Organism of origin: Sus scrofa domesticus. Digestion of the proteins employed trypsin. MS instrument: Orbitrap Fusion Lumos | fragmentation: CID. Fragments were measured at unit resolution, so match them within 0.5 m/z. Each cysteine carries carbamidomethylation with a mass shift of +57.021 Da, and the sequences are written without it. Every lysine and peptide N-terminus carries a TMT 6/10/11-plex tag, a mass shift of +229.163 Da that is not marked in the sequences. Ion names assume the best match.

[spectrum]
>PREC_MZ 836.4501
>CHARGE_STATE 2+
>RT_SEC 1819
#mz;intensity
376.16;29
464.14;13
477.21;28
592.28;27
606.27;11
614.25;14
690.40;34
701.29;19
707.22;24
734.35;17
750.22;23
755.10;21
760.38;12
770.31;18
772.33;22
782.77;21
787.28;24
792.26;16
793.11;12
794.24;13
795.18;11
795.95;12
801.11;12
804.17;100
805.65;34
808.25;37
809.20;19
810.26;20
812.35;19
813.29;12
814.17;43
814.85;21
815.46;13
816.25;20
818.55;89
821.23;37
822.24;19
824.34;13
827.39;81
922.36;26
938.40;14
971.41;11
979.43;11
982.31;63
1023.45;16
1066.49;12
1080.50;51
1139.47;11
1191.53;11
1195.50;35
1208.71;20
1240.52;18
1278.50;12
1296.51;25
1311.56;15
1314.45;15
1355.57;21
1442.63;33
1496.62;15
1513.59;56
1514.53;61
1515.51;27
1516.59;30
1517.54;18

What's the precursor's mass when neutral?
1670.886 Da [(m/z − 1.00728) × 2].

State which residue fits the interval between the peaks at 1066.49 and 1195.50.
Between the peaks lies a gap of 129.01, matching glutamate (E), for which the residue mass is 129.04.

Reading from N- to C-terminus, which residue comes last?
Lysine (K)

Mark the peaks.
376.16	y1
477.21	y2
606.27	y3
734.35	y4
821.23	y5
922.36	y6
1023.45	y7
1080.50	y8
1355.57	y10
464.14	b2
592.28	b3
750.22	b5
938.40	b7
1066.49	b8
1195.50	b9
1296.51	b10
1191.53	y9-NH3
1278.50	b10-H2O
827.39	precursor-H2O²⁺
822.24	y5 M+1

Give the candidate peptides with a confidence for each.
- SFQGTTSQETK (99%)

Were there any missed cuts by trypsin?
Zero missed sites.